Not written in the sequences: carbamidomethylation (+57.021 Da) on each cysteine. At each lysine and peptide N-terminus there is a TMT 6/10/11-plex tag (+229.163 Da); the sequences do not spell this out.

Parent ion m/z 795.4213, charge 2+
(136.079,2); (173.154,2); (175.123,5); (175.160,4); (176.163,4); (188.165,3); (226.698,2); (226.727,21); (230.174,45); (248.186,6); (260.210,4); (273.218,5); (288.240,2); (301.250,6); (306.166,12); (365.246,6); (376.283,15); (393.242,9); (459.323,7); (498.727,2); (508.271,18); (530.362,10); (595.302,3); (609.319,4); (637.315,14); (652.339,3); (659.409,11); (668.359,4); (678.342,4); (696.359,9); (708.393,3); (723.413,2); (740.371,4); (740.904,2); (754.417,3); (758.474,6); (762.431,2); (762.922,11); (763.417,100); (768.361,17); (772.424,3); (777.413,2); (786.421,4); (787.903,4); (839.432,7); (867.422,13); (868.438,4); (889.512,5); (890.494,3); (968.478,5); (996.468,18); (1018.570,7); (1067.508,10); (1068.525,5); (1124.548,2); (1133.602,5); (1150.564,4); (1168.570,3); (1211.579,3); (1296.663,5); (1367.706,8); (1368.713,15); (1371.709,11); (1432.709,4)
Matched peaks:
376.283: y1 +K
723.413: y4 +EAM(+15.99)
393.242: b1 +Y
508.271: b2 +D
637.315: b3 +E
768.361: b4 +M
867.422: b5 +V
996.468: b6 +E
1067.508: b7 +A
459.323: y2-CH4SO
530.362: y3-CH4SO
659.409: y4-CH4SO
758.474: y5-CH4SO
889.512: y6-CH4SO
1018.570: y7-CH4SO
1133.602: y8-CH4SO
1150.564: b8-CH4SO
365.246: a1
609.319: a3
740.371: a4
839.432: a5
968.478: a6
763.417: precursor-CH4SO²⁺
786.421: precursor-H2O²⁺
136.079: Imm-Y
230.174: intact tag
868.438: b5 iso1
1068.525: b7 iso1
Rank 1: YDEMVEAM(+15.99)K
Confidence in the match: 99%
PTMs: oxidation on M8
Molecular formula: C63[13C]8H114N12[15N]2O22S2
Calculated monoisotopic mass: 1588.7883 Da
Bonds covered: 8 of 8
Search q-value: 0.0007

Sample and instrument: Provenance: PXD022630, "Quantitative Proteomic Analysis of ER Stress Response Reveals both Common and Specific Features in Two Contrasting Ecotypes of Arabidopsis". organism=Arabidopsis thaliana. Digest: trypsin. Which instrument and fragmentation? Q Exactive and HCD.